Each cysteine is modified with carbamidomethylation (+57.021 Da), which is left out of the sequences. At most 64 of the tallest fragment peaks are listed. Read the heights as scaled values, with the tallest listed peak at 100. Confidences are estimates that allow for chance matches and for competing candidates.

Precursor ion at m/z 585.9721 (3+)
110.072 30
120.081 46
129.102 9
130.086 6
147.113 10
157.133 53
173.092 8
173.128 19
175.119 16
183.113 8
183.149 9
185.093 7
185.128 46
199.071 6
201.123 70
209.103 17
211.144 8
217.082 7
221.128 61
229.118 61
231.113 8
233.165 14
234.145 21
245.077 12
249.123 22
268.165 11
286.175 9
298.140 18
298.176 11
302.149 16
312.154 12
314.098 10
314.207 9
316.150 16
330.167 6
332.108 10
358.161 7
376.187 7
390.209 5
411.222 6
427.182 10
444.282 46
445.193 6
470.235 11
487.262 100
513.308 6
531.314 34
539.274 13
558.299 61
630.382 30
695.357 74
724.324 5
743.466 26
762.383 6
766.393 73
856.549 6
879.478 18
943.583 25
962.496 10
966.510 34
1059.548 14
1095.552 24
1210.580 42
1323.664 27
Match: IATFLDESIAHAPGASR (secure)
Explained intensity: 74% | Backbone bonds with an ion: 13 of 16 | Precursor neutral mass: 1754.894 Da
Fragment assignments:
m/z 175.119: y1 +R
m/z 390.209: y4 +GAS
m/z 487.262: y5 +P
m/z 558.299: y6 +A
m/z 695.357: y7 +H
m/z 766.393: y8 +A
m/z 879.478: y9 +I
m/z 966.510: y10 +S
m/z 1095.552: y11 +E
m/z 1210.580: y12 +D
m/z 1323.664: y13 +L
m/z 185.128: b2 +IA
m/z 286.175: b3 +T
m/z 470.235: y5-NH3
m/z 539.274: y11-H2O^2
m/z 268.165: b3-H2O
m/z 157.133: a2
m/z 173.092: int(AT)
m/z 173.128: int(SI-CO)
m/z 183.113: int(SI-H2O)
m/z 199.071: int(ES-H2O)
m/z 201.123: int(SI)
m/z 209.103: int(AH)
m/z 217.082: int(ES)
m/z 221.128: int(TF-CO)
m/z 229.118: int(LD)
m/z 231.113: int(TF-H2O)
m/z 245.077: int(DE)
m/z 249.123: int(TF)
m/z 312.154: int(ESI-H2O)
m/z 314.098: int(DES-H2O)
m/z 330.167: int(ESI)
m/z 332.108: int(DES)
m/z 358.161: int(LDE)
m/z 376.187: int(FLD)
m/z 445.193: int(LDES)
m/z 110.072: immonium H
m/z 120.081: immonium F

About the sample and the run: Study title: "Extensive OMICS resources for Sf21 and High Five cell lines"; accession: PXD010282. Organisms in this study: Spodoptera frugiperda and Trichoplusia ni. Enzyme: trypsin. Fragment peaks have been charge-reduced to 1+ wherever their charge could be determined.